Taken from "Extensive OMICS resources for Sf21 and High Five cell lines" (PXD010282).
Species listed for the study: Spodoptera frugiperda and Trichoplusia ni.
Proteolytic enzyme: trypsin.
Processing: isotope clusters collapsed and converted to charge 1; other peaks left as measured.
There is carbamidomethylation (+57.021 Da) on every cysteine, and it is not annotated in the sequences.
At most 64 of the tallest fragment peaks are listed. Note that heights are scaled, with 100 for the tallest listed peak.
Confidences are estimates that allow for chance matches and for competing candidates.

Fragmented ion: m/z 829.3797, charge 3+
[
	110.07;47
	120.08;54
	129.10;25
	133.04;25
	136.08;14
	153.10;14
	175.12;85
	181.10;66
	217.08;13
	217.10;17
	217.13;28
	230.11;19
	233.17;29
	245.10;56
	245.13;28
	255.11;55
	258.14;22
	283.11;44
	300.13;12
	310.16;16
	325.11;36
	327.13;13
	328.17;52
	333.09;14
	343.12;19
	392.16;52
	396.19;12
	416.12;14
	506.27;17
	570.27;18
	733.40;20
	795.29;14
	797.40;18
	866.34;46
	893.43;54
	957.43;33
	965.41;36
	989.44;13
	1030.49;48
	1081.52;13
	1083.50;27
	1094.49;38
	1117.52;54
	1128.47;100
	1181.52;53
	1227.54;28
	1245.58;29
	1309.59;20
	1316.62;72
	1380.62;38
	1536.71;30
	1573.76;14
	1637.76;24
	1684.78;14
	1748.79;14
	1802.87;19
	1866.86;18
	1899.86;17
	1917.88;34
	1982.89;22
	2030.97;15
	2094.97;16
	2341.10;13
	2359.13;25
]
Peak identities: {"y1 +R": 175.12, "y4 +FM[+15.9949]T": 570.27, "y6 +NL": 797.40, "y7 +C": 957.43, "y8 +H": 1094.49, "y9 +S": 1181.52, "y10 +Q": 1309.59, "y11 +A": 1380.62, "y13 +GV": 1536.71, "y14 +T": 1637.76, "y16 +TQ": 1866.86, "y18 +ID": 2094.97, "b2 +M[+15.9949]P": 245.10, "b3 +F": 392.16, "y4-CH4SO": 506.27, "y6-CH4SO": 733.40, "y7-CH4SO": 893.43, "y8-CH4SO": 1030.49, "y9-CH4SO": 1117.52, "y10-CH4SO": 1245.58, "y11-CH4SO": 1316.62, "y14-CH4SO": 1573.76, "y15-NH3": 1748.79, "y16-CH4SO": 1802.87, "y17-CH4SO": 1917.88, "y18-CH4SO": 2030.97, "b2-CH4SO": 181.10, "b3-CH4SO": 328.17, "b9-H2O": 989.44, "a2": 217.10, "H immonium": 110.07, "F immonium": 120.08, "C(cam) immonium": 133.04}
ID: M[+15.9949]PFIDTQTGVAQSHCNLFM[+15.9949]TR - 0.99
Elemental formula: C105H164N30O34S3
Calculated monoisotopic mass: 2485.1188 Da
Intensity explained: 60%
Backbone bonds with an ion: 13 of 20
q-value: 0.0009
Observed mass: 2485.117 Da
Residues whose order the peaks leave open: M1-P2, I4-D5, T6-Q7, G9-V10, N16-L17, F18-T20